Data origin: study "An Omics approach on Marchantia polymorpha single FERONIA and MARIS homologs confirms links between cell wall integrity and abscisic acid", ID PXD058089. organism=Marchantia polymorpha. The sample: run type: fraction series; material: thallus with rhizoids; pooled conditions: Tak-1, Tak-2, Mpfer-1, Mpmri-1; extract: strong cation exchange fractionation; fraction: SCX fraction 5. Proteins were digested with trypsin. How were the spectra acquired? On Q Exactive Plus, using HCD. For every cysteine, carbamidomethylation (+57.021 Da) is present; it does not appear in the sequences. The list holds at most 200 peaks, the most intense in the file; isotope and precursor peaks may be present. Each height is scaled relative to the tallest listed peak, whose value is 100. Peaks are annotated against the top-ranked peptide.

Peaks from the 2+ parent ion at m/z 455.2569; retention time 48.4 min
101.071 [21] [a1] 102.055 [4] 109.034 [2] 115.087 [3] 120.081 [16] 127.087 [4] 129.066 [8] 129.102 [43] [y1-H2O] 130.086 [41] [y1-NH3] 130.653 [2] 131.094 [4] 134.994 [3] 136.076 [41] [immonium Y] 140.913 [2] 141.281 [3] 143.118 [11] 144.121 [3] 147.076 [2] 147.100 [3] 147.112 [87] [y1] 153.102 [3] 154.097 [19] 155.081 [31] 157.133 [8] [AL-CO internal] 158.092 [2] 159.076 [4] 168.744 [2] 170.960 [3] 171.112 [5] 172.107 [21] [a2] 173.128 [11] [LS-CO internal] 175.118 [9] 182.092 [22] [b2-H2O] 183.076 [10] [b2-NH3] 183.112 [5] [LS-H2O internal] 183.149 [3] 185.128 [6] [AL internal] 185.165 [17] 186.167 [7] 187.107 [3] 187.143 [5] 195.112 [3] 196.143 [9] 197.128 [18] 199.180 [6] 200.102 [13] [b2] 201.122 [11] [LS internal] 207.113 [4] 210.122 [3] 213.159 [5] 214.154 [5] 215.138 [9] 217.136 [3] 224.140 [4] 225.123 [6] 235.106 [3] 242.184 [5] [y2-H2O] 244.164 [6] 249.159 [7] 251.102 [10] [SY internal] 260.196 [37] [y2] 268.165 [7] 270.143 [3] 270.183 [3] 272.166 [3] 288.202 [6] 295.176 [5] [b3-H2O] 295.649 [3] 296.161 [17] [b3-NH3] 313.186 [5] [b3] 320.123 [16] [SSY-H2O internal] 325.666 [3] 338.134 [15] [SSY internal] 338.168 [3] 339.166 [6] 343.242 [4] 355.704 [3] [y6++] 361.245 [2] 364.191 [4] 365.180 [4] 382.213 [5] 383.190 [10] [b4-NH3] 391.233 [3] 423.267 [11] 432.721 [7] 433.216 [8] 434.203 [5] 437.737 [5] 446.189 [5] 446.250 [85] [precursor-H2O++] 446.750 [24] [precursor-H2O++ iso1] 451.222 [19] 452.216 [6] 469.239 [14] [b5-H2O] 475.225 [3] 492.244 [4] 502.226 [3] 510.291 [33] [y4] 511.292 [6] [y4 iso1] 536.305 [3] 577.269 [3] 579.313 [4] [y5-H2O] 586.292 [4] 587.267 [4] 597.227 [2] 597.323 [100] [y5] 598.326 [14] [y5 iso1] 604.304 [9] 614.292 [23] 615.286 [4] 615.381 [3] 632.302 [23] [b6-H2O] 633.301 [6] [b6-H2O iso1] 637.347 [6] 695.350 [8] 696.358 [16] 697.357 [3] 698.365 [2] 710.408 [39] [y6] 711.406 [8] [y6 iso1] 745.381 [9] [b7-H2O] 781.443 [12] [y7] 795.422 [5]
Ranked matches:
#1 QALSSYIK (confident)
Elemental formula: C41H68N10O13
Precursor mass error: +2.8 ppm
Cleavages seen: 6 of 7
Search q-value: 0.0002
Observed mass: 908.499 Da
Order not shown by the fragments: S5-Y6